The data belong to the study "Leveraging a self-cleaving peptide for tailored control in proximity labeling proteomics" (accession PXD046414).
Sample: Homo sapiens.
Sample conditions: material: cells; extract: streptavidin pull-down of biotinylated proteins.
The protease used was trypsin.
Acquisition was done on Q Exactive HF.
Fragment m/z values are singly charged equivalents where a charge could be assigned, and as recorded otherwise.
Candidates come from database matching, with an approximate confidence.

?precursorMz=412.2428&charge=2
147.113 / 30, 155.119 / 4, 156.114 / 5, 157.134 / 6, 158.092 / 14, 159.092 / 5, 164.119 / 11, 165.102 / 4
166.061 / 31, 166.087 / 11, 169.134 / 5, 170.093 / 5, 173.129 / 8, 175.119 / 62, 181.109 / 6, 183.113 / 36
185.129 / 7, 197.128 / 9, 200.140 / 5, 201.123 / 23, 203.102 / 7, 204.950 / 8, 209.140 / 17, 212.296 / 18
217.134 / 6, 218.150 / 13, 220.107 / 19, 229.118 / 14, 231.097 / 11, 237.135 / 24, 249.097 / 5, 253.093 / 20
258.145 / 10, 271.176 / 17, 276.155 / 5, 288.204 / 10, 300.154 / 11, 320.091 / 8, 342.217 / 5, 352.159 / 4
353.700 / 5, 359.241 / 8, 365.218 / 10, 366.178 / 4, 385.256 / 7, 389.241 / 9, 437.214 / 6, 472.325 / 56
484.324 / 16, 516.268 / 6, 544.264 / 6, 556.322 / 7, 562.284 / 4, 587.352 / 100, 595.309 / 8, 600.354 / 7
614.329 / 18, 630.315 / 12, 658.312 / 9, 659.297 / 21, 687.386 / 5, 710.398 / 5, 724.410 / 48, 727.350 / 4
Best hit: VHDLALR
Probability: 99%
PTMs: none
Formula: C36H62N12O10
Theoretical neutral mass: 822.4712 Da
Error: -0.2 ppm
Share of listed intensity explained: 51%
Cleavages seen: 6 of 6
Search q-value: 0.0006
From protein: Putative RNA-binding protein Luc7-like 2 (LUC7L2, Q9Y383)
Position in protein: 62-68
Species: Homo sapiens
Neutral mass: 822.471 Da
Order not fixed by the main ion series: none
Peaks accounted for:
* 175.119 = y1
* 288.204 = y2
* 359.241 = y3
* 472.325 = y4
* 587.352 = y5
* 724.410 = y6
* 237.135 = b2
* 352.159 = b3
* 158.092 = y1-17
* 271.176 = y2-17
* 342.217 = y3-17
* 209.140 = a2
* 157.134 = internal LA-28
* 185.129 = internal LA
* 201.123 = internal DL-28
* 229.118 = internal DL
* 253.093 = internal HD
* 300.154 = internal DLA
* 366.178 = internal HDL
* 437.214 = internal HDLA